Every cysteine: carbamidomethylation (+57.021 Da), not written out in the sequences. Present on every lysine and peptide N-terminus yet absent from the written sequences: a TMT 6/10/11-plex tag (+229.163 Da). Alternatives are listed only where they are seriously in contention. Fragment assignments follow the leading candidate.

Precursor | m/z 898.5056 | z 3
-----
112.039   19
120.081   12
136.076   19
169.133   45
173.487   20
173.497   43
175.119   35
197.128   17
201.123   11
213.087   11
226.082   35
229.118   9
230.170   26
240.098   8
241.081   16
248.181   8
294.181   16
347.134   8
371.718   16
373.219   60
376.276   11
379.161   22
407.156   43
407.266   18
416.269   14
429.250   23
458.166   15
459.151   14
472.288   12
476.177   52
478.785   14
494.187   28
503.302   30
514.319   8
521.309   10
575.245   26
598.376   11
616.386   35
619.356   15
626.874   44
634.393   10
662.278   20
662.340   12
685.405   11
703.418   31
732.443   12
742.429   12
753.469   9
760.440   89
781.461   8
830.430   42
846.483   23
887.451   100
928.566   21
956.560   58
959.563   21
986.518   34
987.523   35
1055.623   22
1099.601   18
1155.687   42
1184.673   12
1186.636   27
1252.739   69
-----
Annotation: 175.12 y1 +R, 373.22 y3 +PT, 472.29 y4 +V, 619.36 y5 +F, 732.44 y6 +I, 846.48 y7 +N, 959.56 y8 +L, 1155.69 y10 +PV, 1252.74 y11 +P, 626.87 y11^2, 416.27 b2 +SV, 503.30 b3 +S, 616.39 b4 +I, 703.42 b5 +S, 760.44 b6 +G, 956.56 b8 +PV, 1055.62 b9 +V, 1184.67 b10 +E, 521.31 y9-17^2, 598.38 b4-18, 685.41 b5-18, 742.43 b6-18, 928.57 a8, 169.13 int PV-28, 197.13 int PV, 201.12 int SI, 229.12 int VE, 294.18 int PPV, 407.27 int PPVL, 634.39 int PPVLNI, 120.08 Imm-F, 230.17 whole tag
Best match: SVSISGPVVEEQPPVLNIFVPTR
Confidence: near certain, 99%
Modified residues: only the fixed ones | Intensity explained: 53% | Cleavages seen: 17 of 22 | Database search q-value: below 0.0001

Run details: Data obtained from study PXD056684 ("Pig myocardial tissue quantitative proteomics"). Species of origin: Sus scrofa domesticus. Sample conditions: strain: Large White; material: myocardial tissue. The protease here was trypsin. These are HCD spectra acquired on Orbitrap Fusion.